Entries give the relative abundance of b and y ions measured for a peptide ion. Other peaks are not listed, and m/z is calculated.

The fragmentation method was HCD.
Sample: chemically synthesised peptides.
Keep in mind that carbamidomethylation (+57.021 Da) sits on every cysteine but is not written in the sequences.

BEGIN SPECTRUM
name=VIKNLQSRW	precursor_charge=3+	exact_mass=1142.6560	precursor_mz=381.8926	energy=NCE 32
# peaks
> '205.097' '3' y1
> '213.160' '3' b2
> '361.198' '4' y2
> '448.230' '39' y3
> '455.298' '6' b4
> '466.259' '32' y7^2
> '522.801' '5' y8^2
> '576.289' '28' y4
> '689.373' '34' y5
> '803.416' '100' y6
> '931.511' '7' y7
END SPECTRUM

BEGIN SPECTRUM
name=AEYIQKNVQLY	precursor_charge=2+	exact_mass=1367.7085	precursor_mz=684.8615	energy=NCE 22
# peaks
> '182.081' '36' y1
> '201.087' '41' b2
> '295.165' '100' y2
> '364.150' '74' b3
> '423.224' '16' y3
> '424.219' '10' b7^2
> '473.753' '23' b8^2
> '477.234' '30' b4
> '503.290' '3' y8^2
> '522.292' '2' y4
> '537.783' '96' b9^2
> '584.822' '14' y9^2
> '594.325' '58' b10^2
> '605.293' '17' b5
> '636.335' '2' y5
> '733.388' '5' b6
> '764.430' '27' y6
> '847.431' '15' b7
> '892.489' '41' y7
> '946.499' '44' b8
> '1005.573' '22' y8
> '1074.558' '89' b9
> '1168.636' '14' y9
> '1187.642' '10' b10
END SPECTRUM

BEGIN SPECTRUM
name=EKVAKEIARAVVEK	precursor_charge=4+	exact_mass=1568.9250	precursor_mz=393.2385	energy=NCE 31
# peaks
> '258.145' '6' b2
> '278.676' '1' b5^2
> '295.855' '2' y8^3
> '351.219' '27' y6^2
> '357.213' '8' b3
> '381.568' '7' y10^3
> '386.737' '64' y7^2
> '399.243' '3' b11^3
> '405.247' '14' y11^3
> '428.250' '12' b4
> '432.266' '100' b12^3
> '435.258' '2' b8^2
> '438.270' '13' y12^3
> '443.279' '19' y8^2
> '480.968' '2' y13^3
> '507.801' '11' y9^2
> '513.309' '11' b9^2
> '556.345' '3' b5
> '571.848' '8' y10^2
> '607.367' '4' y11^2
> '685.388' '2' b6
> '701.430' '22' y6
> '772.468' '20' y7
> '885.552' '2' y8
> '1014.594' '1' y9
END SPECTRUM

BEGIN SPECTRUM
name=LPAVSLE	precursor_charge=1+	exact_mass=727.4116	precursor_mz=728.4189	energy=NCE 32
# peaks
> '148.060' '4' y1
> '211.144' '34' b2
> '261.145' '11' y2
> '282.181' '100' b3
> '348.177' '4' y3
> '381.250' '42' b4
> '447.245' '10' y4
> '468.282' '41' b5
> '581.366' '9' b6
> '615.335' '25' y6
END SPECTRUM

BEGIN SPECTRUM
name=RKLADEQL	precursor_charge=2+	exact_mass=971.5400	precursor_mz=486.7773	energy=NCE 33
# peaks
> '132.102' '32' y1
> '260.160' '8' y2
> '285.203' '7' b2
> '292.679' '28' b5^2
> '357.201' '20' b6^2
> '398.287' '13' b3
> '421.230' '25' b7^2
> '469.325' '30' b4
> '584.352' '100' b5
> '713.394' '89' b6
> '841.453' '36' b7
END SPECTRUM

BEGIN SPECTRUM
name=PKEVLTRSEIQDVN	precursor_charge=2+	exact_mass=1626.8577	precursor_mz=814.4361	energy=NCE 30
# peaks
> '133.061' '17' y1
> '226.155' '28' b2
> '232.129' '9' y2
> '355.198' '14' b3
> '454.266' '10' b4
> '475.215' '5' y4
> '520.790' '7' b9^2
> '567.350' '7' b5
> '577.332' '7' b10^2
> '641.362' '22' b11^2
> '668.398' '5' b6
> '698.875' '100' b12^2
> '748.409' '80' b13^2
> '765.910' '3' y13^2
> '824.499' '5' b7
> '960.474' '4' y8
> '1040.573' '16' b9
> '1061.522' '11' y9
> '1153.658' '18' b10
> '1174.606' '10' y10
> '1273.675' '8' y11
> '1281.716' '11' b11
> '1396.743' '13' b12
> '1402.717' '19' y12
> '1495.812' '3' b13
END SPECTRUM